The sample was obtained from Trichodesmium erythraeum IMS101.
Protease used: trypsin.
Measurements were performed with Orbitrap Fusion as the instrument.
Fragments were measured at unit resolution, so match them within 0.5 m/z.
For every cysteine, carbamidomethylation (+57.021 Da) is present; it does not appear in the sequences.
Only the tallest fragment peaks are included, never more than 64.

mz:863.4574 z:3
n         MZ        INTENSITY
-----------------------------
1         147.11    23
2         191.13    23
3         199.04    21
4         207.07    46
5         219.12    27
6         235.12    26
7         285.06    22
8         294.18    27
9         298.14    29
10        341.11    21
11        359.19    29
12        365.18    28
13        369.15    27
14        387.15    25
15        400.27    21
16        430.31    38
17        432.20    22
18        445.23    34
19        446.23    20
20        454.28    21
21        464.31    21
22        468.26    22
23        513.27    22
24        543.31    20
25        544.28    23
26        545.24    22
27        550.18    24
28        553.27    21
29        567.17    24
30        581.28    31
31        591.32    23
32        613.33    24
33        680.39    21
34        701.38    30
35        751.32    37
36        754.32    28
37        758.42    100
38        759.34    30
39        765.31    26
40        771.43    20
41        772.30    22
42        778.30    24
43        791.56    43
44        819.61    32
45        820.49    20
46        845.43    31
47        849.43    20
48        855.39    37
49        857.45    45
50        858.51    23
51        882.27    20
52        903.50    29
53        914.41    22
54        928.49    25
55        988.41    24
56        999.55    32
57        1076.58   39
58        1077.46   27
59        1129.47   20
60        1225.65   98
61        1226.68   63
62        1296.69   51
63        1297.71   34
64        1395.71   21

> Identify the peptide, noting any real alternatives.
FSGGTYGMVVGHVAPEAAVGGTIALVK
Estimated confidence: confident, 99%

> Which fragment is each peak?
* 147.11 = y1
* 207.07 = a2
* 235.12 = b2
* 341.11 = y3-H2O
* 359.19 = y3
* 430.31 = y4
* 432.20 = b5-H2O
* 543.31 = y5
* 613.33 = y13²⁺ or b6
* 701.38 = y7
* 758.42 = y8
* 759.34 = y8+i
* 845.43 = y18²⁺
* 857.45 = y9
* 858.51 = y9+i
* 882.27 = b9-H2O
* 928.49 = y10
* 988.41 = y21²⁺
* 999.55 = y11
* 1225.65 = y13
* 1226.68 = y13+i
* 1296.69 = y14
* 1297.71 = y14+i
* 1395.71 = y15

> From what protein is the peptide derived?
Dihydroxy-acid dehydratase (ilvD, Q11AD1), residues 472 to 498.

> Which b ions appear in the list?
b2.

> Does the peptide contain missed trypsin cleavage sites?
None present.

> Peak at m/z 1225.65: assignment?
m/z 1225.65 represents y13, namely the last 13 residues (PEAAVGGTIALVK), charge 1+.